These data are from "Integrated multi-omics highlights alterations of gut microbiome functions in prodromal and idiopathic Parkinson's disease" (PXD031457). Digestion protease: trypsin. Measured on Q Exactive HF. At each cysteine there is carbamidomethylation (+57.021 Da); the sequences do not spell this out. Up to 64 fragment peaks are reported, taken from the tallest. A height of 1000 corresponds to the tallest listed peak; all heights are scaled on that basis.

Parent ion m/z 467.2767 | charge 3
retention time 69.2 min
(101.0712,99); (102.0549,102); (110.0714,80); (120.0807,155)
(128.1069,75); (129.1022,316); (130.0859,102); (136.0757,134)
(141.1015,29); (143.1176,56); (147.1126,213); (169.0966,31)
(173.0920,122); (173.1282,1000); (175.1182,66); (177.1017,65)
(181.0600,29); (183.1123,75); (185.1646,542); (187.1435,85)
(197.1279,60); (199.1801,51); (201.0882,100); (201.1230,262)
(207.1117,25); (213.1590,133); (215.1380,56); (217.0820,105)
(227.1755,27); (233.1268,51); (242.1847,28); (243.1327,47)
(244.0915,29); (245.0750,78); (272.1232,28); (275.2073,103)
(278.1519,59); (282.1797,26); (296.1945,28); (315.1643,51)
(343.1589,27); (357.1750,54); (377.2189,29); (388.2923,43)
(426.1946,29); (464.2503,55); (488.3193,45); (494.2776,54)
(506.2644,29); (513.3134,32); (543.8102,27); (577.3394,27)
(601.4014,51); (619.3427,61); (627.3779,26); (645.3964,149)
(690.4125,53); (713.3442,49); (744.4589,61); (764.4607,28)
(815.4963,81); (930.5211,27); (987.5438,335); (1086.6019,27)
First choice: IVTVGDAVEQIKK, 99%
Mods: none | Calculated monoisotopic mass: 1398.8082 Da | Bond coverage: 10 of 12 | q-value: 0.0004 | Precursor neutral mass: 1398.808 Da
Marked peaks: immonium Q = 101.0712, immonium E = 102.0549, y1-H2O = 129.1022, y1-NH3 = 130.0859, y1 = 147.1126, a2 = 185.1646, b2 = 213.1590, int. GDA = 244.0915, int. VGD = 272.1232, y2 = 275.2073, b3-H2O = 296.1945, int. VGDA = 343.1589, int. VEQ = 357.1750, y3 = 388.2923, y9++ = 494.2776, y10++ = 543.8102, y5-H2O = 627.3779, y5 = 645.3964, y6 = 744.4589, y7 = 815.4963, y8 = 930.5211, y9 = 987.5438